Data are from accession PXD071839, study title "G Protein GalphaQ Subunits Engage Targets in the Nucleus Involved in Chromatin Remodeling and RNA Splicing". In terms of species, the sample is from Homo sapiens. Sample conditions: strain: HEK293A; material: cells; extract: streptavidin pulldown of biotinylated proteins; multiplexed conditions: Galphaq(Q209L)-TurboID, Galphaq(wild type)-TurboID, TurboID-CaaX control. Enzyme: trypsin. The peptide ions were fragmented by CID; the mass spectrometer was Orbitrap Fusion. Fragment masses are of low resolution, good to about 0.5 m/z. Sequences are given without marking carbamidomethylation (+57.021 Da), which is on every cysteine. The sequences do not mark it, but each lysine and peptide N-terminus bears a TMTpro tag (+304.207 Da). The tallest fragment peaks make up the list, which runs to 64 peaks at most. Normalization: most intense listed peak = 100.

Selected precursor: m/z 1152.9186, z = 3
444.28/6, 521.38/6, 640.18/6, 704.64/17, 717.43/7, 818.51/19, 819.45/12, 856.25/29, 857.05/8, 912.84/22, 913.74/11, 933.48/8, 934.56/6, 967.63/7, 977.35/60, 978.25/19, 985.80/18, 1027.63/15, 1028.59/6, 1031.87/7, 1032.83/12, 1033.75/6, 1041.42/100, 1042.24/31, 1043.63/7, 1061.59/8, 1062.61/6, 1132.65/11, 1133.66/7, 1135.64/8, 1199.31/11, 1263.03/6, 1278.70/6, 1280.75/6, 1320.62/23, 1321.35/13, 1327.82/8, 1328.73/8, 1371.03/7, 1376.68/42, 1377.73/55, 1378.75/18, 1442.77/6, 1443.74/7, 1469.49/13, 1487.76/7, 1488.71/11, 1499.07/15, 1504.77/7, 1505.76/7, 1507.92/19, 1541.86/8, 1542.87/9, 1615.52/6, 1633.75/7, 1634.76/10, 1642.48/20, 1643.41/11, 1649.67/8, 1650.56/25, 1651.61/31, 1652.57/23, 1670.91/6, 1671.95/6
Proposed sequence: SEPVKEESSELEQPFAQDTSSVGPDR
Match confidence: 99%
Runners-up: none
Chemical formula: C135[13C]14H236N34[15N]4O55 | Calculated monoisotopic mass: 3455.7189 Da | Precursor mass error: +4.3 ppm | Share of listed intensity explained: 42% | Backbone bonds with an ion: 11 of 25 | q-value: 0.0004 | Order taken from the database: S1-E2, P3-E6, S8-E10, P14-A16, T19-V22, G23-R26
What each peak is: 444.28 [y4] | 521.38 [b2] | 704.64 [b7^2+] | 818.51 [y8] | 819.45 [y8 13C] | 856.25 [b10^2+] | 912.84 [b11^2+] | 933.48 [y9] | 977.35 [b12^2+] | 1041.42 [b13^2+] | 1061.59 [y10] | 1062.61 [y10 13C] | 1132.65 [y11 or b5-17] | 1278.70 [b6] | 1320.62 [b18^2+] | 1376.68 [y13] | 1487.76 [y14-17] | 1504.77 [y14] | 1505.76 [y14 13C] | 1633.75 [y15]